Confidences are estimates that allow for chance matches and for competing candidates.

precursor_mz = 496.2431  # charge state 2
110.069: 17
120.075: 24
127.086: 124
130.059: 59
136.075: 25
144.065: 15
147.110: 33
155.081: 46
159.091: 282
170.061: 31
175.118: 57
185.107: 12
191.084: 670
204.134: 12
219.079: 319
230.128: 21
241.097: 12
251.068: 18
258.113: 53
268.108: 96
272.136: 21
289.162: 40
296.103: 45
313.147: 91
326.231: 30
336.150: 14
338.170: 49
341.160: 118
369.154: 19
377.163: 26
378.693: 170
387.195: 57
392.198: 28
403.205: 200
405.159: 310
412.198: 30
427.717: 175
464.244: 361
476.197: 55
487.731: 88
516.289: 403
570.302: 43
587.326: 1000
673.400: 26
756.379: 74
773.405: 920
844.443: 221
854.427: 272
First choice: M(+15.99)AWALNNR
Reliability: 99%
Mods: oxidation on M1 | Mass error: +1.1 ppm | Share of listed intensity explained: 80% | Bond coverage: 7 of 7 | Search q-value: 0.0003 | Precursor neutral mass: 990.472 Da
Peak assignments: b2-CH4SO (155.08), Imm-W (159.09), y1 (175.12), a2 (191.08), b2 (219.08), y2-NH3 (272.14), y2 (289.16), b3-CH4SO (341.16), a3 (377.16), y6-NH3 2+ (378.69), y3 (403.21), b3 (405.16), b4-CH4SO (412.20), precursor-CH4SO 2+ (464.24), b4 (476.20), precursor-NH3 2+ (487.73), y4 (516.29), y5-NH3 (570.30), y5 (587.33), y6-NH3 (756.38), y6 (773.41), y7 (844.44)

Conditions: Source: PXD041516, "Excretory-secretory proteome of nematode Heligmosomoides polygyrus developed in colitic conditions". Sample origin: Heligmosomoides polygyrus bakeri. L4 larvae collected 6 days post infection, cultured in vitro by sex; excretory-secretory proteins trypsin digested; LC-MS/MS on LTQ Orbitrap Elite (HCD); Mascot search against NCBInr Nematoda. The sample: material: excretory-secretory products; time: L4 stage (6 days post infection). Protein digestion was performed with trypsin. The instrument used was LTQ Orbitrap Elite.